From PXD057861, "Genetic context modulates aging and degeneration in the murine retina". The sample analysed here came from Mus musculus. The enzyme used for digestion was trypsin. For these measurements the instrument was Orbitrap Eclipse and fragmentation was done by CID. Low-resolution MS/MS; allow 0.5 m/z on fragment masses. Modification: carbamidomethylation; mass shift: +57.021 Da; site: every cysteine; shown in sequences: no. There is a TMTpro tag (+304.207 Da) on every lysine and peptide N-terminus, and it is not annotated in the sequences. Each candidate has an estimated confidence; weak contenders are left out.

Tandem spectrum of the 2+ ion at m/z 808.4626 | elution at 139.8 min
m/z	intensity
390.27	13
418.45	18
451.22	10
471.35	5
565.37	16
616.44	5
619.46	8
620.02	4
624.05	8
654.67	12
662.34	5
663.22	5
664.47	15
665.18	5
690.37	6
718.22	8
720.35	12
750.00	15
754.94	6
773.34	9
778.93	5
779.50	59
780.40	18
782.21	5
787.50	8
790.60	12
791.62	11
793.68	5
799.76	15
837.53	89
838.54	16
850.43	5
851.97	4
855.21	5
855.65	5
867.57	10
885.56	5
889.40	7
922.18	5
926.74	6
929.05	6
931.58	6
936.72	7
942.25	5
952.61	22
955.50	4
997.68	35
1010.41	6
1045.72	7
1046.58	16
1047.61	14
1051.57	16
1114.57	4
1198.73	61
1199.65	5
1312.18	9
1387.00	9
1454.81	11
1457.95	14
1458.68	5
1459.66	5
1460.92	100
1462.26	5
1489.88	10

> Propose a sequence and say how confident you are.
IFVDFAPFLSR
Posterior probability: 99%

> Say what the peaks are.
390.27 a1; 418.45 b1; 565.37 b2; 619.46 y5; 664.47 b3; 690.37 y6; 779.50 b4; 780.40 b4 isotope; 799.76 p-H2O++; 837.53 y7; 838.54 y7 isotope; 926.74 b5; 952.61 y8; 997.68 b6; 1051.57 y9; 1198.73 y10; 1199.65 y10 isotope

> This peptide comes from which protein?
Neurobeachin (Nbea, Q9EPN1), residues 1892 to 1902 (not unique: other genes encoding it, 1).